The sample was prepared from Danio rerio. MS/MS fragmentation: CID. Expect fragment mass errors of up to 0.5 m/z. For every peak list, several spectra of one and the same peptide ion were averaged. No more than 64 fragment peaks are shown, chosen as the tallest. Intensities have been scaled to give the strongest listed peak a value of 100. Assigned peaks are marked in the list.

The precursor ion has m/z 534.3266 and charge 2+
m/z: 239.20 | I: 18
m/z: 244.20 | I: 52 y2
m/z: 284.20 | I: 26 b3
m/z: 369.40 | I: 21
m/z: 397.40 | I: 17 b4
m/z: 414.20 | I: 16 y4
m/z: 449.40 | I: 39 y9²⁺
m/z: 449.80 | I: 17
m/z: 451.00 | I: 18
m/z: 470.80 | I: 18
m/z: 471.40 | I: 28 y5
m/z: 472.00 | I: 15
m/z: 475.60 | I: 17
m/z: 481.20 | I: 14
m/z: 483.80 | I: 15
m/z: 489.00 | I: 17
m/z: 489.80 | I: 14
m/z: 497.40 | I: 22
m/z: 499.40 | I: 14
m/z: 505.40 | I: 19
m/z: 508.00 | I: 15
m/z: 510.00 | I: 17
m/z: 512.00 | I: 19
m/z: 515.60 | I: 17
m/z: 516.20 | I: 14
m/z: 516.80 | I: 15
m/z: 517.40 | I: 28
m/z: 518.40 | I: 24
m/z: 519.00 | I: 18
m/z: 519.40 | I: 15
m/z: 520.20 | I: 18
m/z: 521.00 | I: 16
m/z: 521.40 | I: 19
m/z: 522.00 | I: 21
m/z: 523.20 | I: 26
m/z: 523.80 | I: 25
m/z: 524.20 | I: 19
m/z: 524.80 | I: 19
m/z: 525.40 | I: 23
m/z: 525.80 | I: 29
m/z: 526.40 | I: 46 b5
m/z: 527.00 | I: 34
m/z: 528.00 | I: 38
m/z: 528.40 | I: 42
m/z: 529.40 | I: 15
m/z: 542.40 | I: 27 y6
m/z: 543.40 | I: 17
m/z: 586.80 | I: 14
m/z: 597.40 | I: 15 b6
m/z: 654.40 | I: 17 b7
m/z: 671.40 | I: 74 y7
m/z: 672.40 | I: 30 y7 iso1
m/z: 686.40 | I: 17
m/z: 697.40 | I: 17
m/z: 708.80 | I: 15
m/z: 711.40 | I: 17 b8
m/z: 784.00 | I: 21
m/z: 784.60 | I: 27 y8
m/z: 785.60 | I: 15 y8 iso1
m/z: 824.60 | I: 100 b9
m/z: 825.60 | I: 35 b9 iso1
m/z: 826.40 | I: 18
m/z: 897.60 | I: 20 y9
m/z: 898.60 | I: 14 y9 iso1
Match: VALIEAGGIPK, probability 0.99
Mods: none; Monoisotopic mass: 1066.6386 Da; Share of listed intensity explained: 41%; Order taken from the database: V1-A2, P10-K11